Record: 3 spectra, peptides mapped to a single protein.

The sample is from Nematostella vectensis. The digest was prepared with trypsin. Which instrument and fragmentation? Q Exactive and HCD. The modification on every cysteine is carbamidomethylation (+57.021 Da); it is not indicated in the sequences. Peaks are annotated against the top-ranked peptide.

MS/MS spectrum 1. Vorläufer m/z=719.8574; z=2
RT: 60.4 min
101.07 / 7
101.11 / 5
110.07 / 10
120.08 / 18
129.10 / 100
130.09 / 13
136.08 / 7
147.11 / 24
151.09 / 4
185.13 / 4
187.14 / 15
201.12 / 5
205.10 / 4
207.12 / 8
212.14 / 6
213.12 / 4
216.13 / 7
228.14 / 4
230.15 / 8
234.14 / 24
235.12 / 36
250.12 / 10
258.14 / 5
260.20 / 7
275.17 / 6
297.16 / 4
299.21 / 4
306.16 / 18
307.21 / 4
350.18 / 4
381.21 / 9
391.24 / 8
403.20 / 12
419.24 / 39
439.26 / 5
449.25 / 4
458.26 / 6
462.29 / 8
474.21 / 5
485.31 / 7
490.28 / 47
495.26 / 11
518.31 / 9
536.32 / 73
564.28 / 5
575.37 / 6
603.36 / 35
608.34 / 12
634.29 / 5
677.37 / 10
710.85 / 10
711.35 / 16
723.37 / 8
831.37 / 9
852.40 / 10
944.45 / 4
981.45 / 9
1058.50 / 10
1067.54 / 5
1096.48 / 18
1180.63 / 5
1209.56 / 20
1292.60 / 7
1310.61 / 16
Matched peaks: 101.11 = a1, 120.08 = F immonium, 129.10 = y1-H2O, 130.09 = y1-NH3, 147.11 = y1, 212.14 = b2-H2O, 213.12 = b2-NH3, 216.13 = y2-H2O, 230.15 = b2, 234.14 = y2, 381.21 = y3, 458.26 = b4, 495.26 = y4, 608.34 = y5, 710.85 = precursor-H2O 2+, 711.35 = precursor-NH3 2+, 723.37 = y6, 831.37 = b7, 852.40 = y7, 944.45 = b8, 981.45 = y8, 1058.50 = b9, 1096.48 = y9, 1209.56 = y10, 1292.60 = b11, 1310.61 = y11
Putative peptide: KTIDEEDLNFSK (very strong, 99%)

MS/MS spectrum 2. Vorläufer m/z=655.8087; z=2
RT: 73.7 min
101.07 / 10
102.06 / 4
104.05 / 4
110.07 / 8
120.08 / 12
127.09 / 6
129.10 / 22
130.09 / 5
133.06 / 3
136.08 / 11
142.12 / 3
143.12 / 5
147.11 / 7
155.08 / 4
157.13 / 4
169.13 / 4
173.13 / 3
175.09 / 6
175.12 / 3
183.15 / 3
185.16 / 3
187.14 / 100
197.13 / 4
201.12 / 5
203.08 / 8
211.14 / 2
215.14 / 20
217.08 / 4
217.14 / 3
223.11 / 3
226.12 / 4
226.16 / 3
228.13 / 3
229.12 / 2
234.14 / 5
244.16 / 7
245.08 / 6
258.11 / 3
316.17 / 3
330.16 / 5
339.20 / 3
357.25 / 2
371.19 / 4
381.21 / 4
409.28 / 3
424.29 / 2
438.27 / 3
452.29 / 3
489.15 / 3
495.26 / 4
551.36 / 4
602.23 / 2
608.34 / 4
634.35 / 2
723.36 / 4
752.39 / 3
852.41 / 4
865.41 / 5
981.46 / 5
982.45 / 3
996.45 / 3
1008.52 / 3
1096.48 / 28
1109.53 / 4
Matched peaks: 102.06 = E immonium, 120.08 = F immonium, 129.10 = y1-H2O, 130.09 = y1-NH3, 147.11 = y1, 187.14 = a2, 197.13 = b2-H2O, 201.12 = internal-ID-CO, 215.14 = b2, 217.08 = internal-DE-CO, 228.13 = internal-LN, 229.12 = internal-ID, 234.14 = y2, 245.08 = internal-DE, 330.16 = b3, 381.21 = y3, 489.15 = internal-DEED, 495.26 = y4, 608.34 = y5, 723.36 = y6, 852.41 = y7, 981.46 = y8, 1096.48 = y9
Putative peptide: TIDEEDLNFSK (very strong, 99%)

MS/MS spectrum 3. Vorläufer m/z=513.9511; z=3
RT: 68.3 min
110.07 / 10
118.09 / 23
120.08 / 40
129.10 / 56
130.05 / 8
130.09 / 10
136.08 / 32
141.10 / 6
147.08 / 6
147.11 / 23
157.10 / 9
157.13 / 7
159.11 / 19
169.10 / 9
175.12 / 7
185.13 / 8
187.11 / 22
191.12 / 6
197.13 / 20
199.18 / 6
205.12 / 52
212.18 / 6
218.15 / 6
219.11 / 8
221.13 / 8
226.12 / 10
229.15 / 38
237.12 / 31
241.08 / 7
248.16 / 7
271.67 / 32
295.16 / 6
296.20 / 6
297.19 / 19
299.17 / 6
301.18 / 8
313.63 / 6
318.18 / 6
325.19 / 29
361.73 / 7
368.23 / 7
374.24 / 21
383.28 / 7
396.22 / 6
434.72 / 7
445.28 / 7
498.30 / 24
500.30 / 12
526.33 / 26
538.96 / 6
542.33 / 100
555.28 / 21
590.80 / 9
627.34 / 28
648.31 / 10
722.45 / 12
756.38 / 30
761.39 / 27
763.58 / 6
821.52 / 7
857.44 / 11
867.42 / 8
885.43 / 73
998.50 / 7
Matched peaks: 129.10 = y1-H2O, 130.09 = y1-NH3, 147.11 = y1, 159.11 = y3 2+, 218.15 = y2, 226.12 = internal-PAG, 271.67 = y6 2+, 299.17 = internal-AGVA, 325.19 = internal-PAGV, 374.24 = y4, 383.28 = b3, 396.22 = internal-PAGVA, 445.28 = y5, 498.30 = b4, 542.33 = y6, 627.34 = b5, 756.38 = b6, 857.44 = a7, 867.42 = b7-H2O, 885.43 = b7
Putative peptide: RLIDEEELPAGVAK (very strong, 99%)

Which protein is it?
Uncharacterized protein (NEMVEDRAFT_v1g197490, A7RI76).

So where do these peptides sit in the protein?
RLIDEEELPAGVAK (491-504), KTIDEEDLNFSK (617-628), TIDEEDLNFSK (618-628).

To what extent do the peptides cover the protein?
The covered part amounts to 26 of 937 residues (3%).